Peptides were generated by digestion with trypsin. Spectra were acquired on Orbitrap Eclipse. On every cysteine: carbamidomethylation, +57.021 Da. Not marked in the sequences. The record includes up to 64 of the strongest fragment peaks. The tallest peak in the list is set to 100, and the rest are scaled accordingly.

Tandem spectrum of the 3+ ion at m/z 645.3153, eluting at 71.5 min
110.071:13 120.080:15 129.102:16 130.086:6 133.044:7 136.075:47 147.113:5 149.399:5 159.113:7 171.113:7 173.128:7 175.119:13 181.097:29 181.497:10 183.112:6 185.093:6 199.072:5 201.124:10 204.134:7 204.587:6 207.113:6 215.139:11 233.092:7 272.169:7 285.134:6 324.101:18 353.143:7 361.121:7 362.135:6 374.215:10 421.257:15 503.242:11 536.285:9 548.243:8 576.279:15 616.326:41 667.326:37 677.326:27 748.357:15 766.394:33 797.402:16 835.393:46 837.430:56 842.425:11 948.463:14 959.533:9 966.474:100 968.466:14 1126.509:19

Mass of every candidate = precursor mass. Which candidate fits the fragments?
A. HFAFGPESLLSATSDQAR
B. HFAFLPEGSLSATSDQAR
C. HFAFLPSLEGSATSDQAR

B; HFAFLPEGSLSATSDQAR. For the b and y ions, the match counts are 9 for A, 11 for B and 9 for C.

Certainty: fairly confident
Labelled peaks:
m/z 175.119: y1
m/z 374.215: y3
m/z 576.279: y5
m/z 677.326: y6
m/z 748.357: y7
m/z 835.393: y8
m/z 948.463: y9
m/z 285.134: b2
m/z 503.242: b4
m/z 616.326: b5
m/z 842.425: b7
m/z 968.466: b9-H2O
m/z 110.071: imm(H)
m/z 120.080: imm(F)
Probably co-isolated: YCEAVMDFVR, 2+, precursor 645.29. Ions: b2 324.101, y3 421.257, y4 536.285, y5 667.326, y6 766.394, y7 837.430, y8 966.474, y9 1126.509